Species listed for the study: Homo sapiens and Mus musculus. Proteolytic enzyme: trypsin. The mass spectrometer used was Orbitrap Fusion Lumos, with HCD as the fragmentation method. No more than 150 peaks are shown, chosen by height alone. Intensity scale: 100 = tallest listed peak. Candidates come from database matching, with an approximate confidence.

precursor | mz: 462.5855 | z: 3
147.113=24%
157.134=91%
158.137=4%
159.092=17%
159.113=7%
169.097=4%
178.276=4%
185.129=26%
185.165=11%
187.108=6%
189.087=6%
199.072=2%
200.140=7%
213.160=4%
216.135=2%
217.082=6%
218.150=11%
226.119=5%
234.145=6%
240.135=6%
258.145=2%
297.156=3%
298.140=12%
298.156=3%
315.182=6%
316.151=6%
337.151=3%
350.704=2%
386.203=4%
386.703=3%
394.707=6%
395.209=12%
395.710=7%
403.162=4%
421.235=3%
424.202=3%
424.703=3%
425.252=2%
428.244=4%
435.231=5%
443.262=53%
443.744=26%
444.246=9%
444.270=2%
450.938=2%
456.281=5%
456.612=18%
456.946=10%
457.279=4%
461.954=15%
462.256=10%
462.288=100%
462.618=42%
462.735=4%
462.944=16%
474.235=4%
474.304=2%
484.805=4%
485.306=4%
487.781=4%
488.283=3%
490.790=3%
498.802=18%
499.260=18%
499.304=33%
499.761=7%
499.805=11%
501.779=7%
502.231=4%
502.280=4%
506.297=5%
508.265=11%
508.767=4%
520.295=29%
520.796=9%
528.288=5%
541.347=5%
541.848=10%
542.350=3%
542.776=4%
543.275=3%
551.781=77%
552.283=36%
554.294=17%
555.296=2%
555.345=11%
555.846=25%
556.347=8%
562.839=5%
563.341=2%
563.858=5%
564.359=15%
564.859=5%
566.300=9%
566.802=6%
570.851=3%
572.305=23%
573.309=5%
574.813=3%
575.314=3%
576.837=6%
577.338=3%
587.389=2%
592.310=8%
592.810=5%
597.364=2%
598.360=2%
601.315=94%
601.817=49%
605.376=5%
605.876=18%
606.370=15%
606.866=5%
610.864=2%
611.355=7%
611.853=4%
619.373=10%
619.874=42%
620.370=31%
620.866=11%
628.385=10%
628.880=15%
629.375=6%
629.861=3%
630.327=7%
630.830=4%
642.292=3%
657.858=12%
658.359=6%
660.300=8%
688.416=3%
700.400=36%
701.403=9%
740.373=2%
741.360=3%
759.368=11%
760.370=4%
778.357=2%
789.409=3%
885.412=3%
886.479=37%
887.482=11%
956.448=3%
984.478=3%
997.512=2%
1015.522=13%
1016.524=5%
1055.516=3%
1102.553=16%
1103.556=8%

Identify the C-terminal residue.
Residue: lysine (K).

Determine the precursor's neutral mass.
1384.735 Da. Working: subtract the proton mass 1.00728 from the m/z, then multiply by 3.

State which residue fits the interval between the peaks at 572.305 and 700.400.
A residue mass of 128.095, that of lysine (K), matches the observed gap of 128.095.

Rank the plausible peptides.
ALVSEWKEPQAK
How sure: 0.99
Other candidates: nothing close

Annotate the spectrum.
[(147.113, "y_1"), (157.134, "a_2"), (158.137, "a_2 13C"), (159.092, "imm W"), (159.113, "int VS-CO"), (169.097, "int VS-H2O"), (185.129, "b_2"), (185.165, "int LV-CO"), (187.108, "int VS"), (189.087, "int SE-CO"), (199.072, "int SE-H2O"), (200.140, "y_2-H2O"), (213.160, "int LV"), (217.082, "int SE"), (218.150, "y_2"), (226.119, "int PQ"), (240.135, "int KE-H2O"), (258.145, "int KE"), (297.156, "int PQA"), (298.140, "int VSE-H2O"), (315.182, "int WK"), (316.151, "int VSE"), (350.704, "y_6++"), (403.162, "int SEW"), (425.252, "y_4-H2O"), (435.231, "y_7-NH3++"), (443.262, "y_4"), (443.744, "y_7++"), (444.246, "y_7++ 13C"), (499.260, "y_8-H2O++"), (499.761, "y_8-H2O++ 13C"), (502.231, "int VSEW"), (508.265, "y_8++"), (508.767, "y_8++ 13C"), (542.776, "y_9-H2O++"), (543.275, "y_9-H2O++ 13C"), (551.781, "y_9++"), (552.283, "y_9++ 13C"), (554.294, "y_5-H2O"), (555.296, "y_5-H2O 13C"), (572.305, "y_5"), (573.309, "y_5 13C"), (592.310, "y_10-H2O++"), (592.810, "y_10-H2O++ 13C"), (601.315, "y_10++"), (601.817, "y_10++ 13C"), (657.858, "y_11++"), (658.359, "y_11++ 13C"), (700.400, "y_6"), (701.403, "y_6 13C"), (886.479, "y_7"), (887.482, "y_7 13C"), (997.512, "y_8-H2O"), (1015.522, "y_8"), (1016.524, "y_8 13C"), (1102.553, "y_9"), (1103.556, "y_9 13C")]

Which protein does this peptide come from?
DNA damage-binding protein 1 (DDB1, Q16531, Homo sapiens), residues 485 to 496.